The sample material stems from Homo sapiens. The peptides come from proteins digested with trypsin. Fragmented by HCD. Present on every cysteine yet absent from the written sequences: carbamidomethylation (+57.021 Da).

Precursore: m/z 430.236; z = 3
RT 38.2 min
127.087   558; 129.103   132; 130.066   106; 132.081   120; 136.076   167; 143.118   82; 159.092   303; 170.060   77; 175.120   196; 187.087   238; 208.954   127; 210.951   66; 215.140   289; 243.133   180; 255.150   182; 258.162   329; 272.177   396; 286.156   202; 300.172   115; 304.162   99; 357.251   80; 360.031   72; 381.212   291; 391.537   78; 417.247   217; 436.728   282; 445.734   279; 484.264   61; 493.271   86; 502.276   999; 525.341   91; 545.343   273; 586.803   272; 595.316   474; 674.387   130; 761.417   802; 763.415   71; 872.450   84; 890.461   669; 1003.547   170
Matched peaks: 502.276: y8++, 761.417: y6, 890.461: y7, 595.316: y9++, 272.177: internal WL-CO, 258.162: a2, 159.092: immonium W, 381.212: y6++, 215.140: internal LQ[Deamidated]-CO, 436.728: b7++, 445.734: y7++, 545.343: y4, 586.803: y9-NH3++, 417.247: y3, 286.156: b2, 175.120: y1, 243.133: internal LQ[Deamidated], 1003.547: y8, 674.387: y5, 300.172: internal WL, 304.162: y2, 493.271: b8++, 872.450: b7, 484.264: b8-H2O++
Possible peptides:
  VWLQ[Deamidated]SEKLER - 99%
Elemental formula: C58H93N15O18
Intensity explained: 76%
Backbone bonds with an ion: 9 of 9
Protein match: Endoplasmic reticulum aminopeptidase 1 (ERAP1, Q9NZ08)
Location: 931-940
Taxon: Homo sapiens
Order not shown by the fragments: none